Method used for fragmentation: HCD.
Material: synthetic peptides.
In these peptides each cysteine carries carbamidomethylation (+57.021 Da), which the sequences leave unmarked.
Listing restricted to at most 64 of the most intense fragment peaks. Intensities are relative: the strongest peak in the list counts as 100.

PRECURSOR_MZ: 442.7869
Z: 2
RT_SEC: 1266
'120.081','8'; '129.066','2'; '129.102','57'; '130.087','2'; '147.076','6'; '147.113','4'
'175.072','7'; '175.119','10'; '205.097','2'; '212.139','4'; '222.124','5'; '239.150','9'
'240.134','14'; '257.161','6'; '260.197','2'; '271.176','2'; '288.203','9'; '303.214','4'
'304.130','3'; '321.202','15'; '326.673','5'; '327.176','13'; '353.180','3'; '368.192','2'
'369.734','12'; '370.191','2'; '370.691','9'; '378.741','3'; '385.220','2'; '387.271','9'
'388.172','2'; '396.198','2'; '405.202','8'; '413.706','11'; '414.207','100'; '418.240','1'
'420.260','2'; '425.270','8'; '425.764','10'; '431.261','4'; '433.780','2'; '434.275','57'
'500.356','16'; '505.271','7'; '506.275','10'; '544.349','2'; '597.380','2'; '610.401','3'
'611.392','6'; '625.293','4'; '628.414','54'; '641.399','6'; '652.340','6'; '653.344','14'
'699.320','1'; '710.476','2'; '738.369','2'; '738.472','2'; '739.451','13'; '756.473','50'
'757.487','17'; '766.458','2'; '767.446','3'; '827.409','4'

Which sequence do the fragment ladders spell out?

The 2+ precursor ion, m/z 442.7869, has neutral mass 883.559 Da.

The y ions, taken from the C-terminus, build up from water plus a proton (19.018):
y1 175.119: +156.101 = R
y2 288.203: +113.084 = L/I
y3 387.271: +99.068 = V
y4 500.356: +113.085 = L/I
y5 628.414: +128.058 = Q
y6 756.473: +128.059 = Q
Remainder from the last y ion to MH+: 128.09 = K

b series, N-terminal end first, starting from the mass of a proton (1.007):
b2 257.161: +256.154 = perhaps K + Q (order unknown)
b3 385.220: +128.059 = Q

The matching sequence is KQQLVLR, which has a calculated mass of 883.560 Da. Telling L from I takes more than these masses.

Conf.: very high, 99%
Ion assignments:
m/z 434.28: precursor-NH3++
m/z 628.41: y5
m/z 756.47: y6
m/z 500.36: y4
m/z 240.13: b2-NH3
m/z 739.45: y6-NH3
m/z 175.12: y1
m/z 239.15: b2-H2O
m/z 288.20: y2
m/z 387.27: y3
m/z 257.16: b2
m/z 611.39: y5-NH3
m/z 378.74: y6++
m/z 433.78: precursor-H2O++
m/z 385.22: b3
m/z 368.19: b3-NH3
m/z 271.18: y2-NH3